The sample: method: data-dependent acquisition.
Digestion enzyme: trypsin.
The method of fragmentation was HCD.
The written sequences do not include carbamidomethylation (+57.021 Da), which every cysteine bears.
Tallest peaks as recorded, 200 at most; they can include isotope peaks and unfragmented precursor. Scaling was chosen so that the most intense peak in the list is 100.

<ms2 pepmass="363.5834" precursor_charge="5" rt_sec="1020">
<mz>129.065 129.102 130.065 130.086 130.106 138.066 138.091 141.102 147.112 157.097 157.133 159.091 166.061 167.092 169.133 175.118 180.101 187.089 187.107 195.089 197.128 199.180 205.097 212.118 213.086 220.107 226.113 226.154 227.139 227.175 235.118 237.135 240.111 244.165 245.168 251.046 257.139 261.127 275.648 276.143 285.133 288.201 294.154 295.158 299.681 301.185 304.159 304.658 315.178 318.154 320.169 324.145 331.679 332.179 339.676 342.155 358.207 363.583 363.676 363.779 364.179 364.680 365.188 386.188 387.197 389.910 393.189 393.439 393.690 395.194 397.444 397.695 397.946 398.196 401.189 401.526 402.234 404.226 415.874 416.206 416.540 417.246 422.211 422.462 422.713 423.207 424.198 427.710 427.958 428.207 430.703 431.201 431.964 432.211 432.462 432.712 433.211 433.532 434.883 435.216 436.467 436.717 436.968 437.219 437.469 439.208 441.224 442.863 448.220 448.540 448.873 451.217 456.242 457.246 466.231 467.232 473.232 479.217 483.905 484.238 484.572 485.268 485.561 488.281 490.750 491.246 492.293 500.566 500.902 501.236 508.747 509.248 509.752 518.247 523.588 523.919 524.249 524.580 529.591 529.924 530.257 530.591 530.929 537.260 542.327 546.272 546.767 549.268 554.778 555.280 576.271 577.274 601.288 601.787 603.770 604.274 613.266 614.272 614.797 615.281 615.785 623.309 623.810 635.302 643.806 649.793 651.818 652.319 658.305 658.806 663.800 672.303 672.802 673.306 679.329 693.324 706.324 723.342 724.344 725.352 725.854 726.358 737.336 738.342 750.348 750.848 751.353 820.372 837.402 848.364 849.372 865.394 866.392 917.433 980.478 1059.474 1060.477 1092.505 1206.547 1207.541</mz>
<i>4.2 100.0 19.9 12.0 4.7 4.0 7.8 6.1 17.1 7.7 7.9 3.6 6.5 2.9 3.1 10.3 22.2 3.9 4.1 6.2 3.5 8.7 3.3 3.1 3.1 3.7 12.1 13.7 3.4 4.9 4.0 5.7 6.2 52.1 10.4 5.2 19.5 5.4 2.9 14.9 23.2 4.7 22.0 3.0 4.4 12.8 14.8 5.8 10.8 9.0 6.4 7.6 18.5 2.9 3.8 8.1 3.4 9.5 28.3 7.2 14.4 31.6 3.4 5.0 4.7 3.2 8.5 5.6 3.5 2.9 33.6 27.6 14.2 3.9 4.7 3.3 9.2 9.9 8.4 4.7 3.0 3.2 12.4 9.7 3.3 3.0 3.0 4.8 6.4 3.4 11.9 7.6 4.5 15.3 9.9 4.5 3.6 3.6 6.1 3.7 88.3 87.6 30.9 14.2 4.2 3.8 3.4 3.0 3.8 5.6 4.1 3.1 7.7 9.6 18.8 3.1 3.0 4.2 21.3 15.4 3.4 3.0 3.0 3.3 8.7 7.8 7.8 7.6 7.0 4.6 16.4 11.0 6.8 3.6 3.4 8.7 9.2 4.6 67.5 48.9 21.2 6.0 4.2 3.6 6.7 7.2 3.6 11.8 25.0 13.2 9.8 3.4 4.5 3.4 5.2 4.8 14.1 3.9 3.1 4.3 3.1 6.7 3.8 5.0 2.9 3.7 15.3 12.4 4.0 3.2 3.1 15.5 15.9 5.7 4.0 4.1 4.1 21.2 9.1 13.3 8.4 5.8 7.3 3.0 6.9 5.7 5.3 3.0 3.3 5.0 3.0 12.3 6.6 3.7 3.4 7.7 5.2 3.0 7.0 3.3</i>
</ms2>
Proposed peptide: AGVHFGHQTRYW[Oxidation]NPK
Match confidence: favoured
Competing matches: nothing close
Neutral mass: 1812.881 Da
Annotated peaks:
  147.112 y1
  244.165 y2
  358.207 y3
  723.342 y5
  490.750 y7^2
  554.778 y8^2
  623.309 y9^2
  415.874 y9^3
  651.818 y10^2
  434.883 y10^3
  725.352 y11^2
  483.905 y11^3
  529.591 y12^3
  129.065 b2
  365.188 b4
  546.272 b10^2
  524.249 b13^3
  129.102 y1-18
  130.086 y1-17
  226.154 y2-18
  227.139 y2-17
  706.324 y5-17
  614.797 y9-17^2
  917.433 b9-18
  363.583 precursor^5
  294.154 GVH internal
  342.155 HFG internal
  441.224 GVHF internal
  479.217 HFGH internal
  159.091 W immonium
  130.106 y1-18 13C
  245.168 y2 13C
  295.158 GVH internal 13C
  416.206 y9^3 13C
  416.540 y9^3 13C2
  435.216 y10^3 13C
  484.238 y11^3 13C
  484.572 y11^3 13C2
  524.580 b13^3 13C
  529.924 y12^3 13C
  530.257 y12^3 13C2
  530.591 y12^3 13C3
  555.280 y8^2 13C
  623.810 y9^2 13C
  652.319 y10^2 13C
  724.344 y5 13C
  725.854 y11^2 13C
  726.358 y11^2 13C2